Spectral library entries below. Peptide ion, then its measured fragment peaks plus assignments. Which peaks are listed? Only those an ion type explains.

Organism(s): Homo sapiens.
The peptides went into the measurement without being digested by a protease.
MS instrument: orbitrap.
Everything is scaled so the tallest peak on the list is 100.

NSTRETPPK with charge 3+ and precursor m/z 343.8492
74.06 (96%) "y1++"
84.05 (32%) "immonium E-H2O"
84.08 (73%) "immonium K-NH3"
87.06 (75%) "a1"
102.06 (14%) "immonium E"
112.09 (10%) "immonium R-NH3"
129.10 (80%) "y1-H2O"
147.11 (27%) "y1"
171.11 (24%) "y3++"
174.09 (7%) "a2"
213.12 (8%) "y4-NH3++"
226.16 (23%) "y2-H2O"
244.17 (83%) "y2"
341.22 (100%) "y3"
364.21 (7%) "y6++"
414.73 (25%) "y7++"
442.27 (6%) "y4"
458.25 (23%) "y8++"
488.25 (18%) "int TRET"
Confidence in the match: 99%

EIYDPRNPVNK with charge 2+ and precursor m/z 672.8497
102.06 (1%) "a1"
129.10 (11%) "y1-H2O"
130.09 (3%) "y1-NH3"
136.08 (16%) "immonium Y"
147.11 (6%) "y1"
197.13 (4%) "int PV"
215.14 (32%) "a2"
225.12 (3%) "b2-H2O"
243.13 (12%) "b2"
244.13 (4%) "y2-NH3"
261.16 (15%) "y2"
279.10 (6%) "int YD"
368.20 (3%) "int PRN"
388.19 (3%) "b3-H2O"
404.23 (2%) "y7-NH3++"
457.28 (3%) "y4"
503.21 (2%) "b4-H2O"
521.22 (2%) "b4"
564.33 (12%) "int PRNPV"
678.37 (7%) "int PRNPVN"
807.45 (8%) "y7-NH3"
824.48 (100%) "y7"
870.41 (8%) "b7-H2O"
888.43 (9%) "b7"
939.50 (2%) "y8"
1056.55 (4%) "a9"
1066.53 (4%) "b9-H2O"
1084.55 (15%) "b9"
1102.56 (16%) "y9"
1198.58 (3%) "b10"
1215.64 (3%) "y10"
Confidence in the match: 99%

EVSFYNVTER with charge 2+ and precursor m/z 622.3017
102.06 (5%) "a1"
120.08 (38%) "immonium F"
136.08 (9%) "immonium Y"
175.12 (14%) "y1"
187.11 (3%) "int VS"
201.12 (63%) "a2"
207.11 (18%) "int SF-CO"
211.11 (9%) "b2-H2O"
229.12 (11%) "b2"
235.11 (5%) "int SF"
278.11 (4%) "int YN"
298.14 (12%) "b3-H2O"
304.16 (3%) "y2"
388.18 (3%) "y3-NH3"
405.21 (20%) "y3"
445.21 (5%) "b4-H2O"
504.28 (15%) "y4"
601.30 (4%) "y5-NH3"
618.32 (48%) "y5"
764.36 (4%) "y6-NH3"
781.39 (75%) "y6"
928.45 (30%) "y7"
997.47 (1%) "y8-H2O"
998.46 (3%) "y8-NH3"
1015.48 (100%) "y8"
Confidence in the match: 99%

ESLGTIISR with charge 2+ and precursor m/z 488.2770
74.06 (3%) "immonium T"
84.04 (4%) "immonium E-H2O"
86.10 (99%) "immonium L/I"
102.06 (10%) "a1"
159.08 (4%) "int GT"
173.13 (10%) "int SL-CO"
175.12 (14%) "y1"
187.14 (3%) "int TI-CO"
189.09 (10%) "a2"
199.07 (18%) "b2-H2O"
201.12 (6%) "int SL"
215.14 (4%) "int TI"
217.08 (11%) "b2"
245.12 (4%) "y2-NH3"
254.15 (6%) "int LGT-H2O"
262.15 (22%) "y2"
272.16 (4%) "int LGT"
286.18 (2%) "y5-H2O++"
312.16 (11%) "b3-H2O"
369.18 (4%) "b4-H2O"
375.24 (48%) "y3"
415.26 (4%) "int TIIS"
589.37 (29%) "y5"
628.38 (44%) "y6-H2O"
646.39 (100%) "y6"
741.47 (20%) "y7-H2O"
759.47 (31%) "y7"
Confidence in the match: 99%